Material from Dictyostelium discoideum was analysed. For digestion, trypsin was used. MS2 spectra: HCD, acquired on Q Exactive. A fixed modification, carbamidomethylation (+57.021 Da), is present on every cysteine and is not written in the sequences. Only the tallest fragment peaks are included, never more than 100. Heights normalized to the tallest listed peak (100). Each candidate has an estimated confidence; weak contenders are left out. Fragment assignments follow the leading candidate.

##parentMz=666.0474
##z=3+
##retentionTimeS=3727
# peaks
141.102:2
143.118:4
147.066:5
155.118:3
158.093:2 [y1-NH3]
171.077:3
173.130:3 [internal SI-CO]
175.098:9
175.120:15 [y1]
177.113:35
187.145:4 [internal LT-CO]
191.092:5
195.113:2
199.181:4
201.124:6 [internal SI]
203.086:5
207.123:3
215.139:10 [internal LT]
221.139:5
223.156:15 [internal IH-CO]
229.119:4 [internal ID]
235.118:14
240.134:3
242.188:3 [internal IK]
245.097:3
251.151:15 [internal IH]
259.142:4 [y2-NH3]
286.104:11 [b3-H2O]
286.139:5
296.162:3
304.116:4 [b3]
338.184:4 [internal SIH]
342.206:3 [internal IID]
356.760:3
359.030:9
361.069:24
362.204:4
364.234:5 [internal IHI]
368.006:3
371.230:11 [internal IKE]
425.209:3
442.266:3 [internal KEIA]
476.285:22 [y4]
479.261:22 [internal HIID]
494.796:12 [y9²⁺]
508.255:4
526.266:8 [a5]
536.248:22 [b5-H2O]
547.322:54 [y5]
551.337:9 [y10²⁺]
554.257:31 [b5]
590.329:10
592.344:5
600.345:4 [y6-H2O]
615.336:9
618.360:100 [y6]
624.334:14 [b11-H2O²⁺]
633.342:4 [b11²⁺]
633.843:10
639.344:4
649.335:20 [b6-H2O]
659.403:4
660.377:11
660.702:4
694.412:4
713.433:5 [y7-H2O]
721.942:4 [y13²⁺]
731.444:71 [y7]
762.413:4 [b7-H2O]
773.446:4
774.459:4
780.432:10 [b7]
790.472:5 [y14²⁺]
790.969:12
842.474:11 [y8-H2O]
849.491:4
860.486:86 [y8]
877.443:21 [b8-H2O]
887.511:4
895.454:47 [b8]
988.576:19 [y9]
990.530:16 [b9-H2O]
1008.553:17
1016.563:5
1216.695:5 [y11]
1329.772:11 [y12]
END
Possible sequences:
  ESSIHIIDIKEIAASLTR, probability 0.99
Modifications: none | Precursor error: +10.2 ppm | Bonds covered: 13 of 17 | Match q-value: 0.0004 | Protein match: Large ribosomal subunit protein eL20 (rpl18a, Q54MK8) | Species: Dictyostelium discoideum | Precursor neutral mass: 1995.120 Da | Stretches of unproven order: E1-S3, S15-T17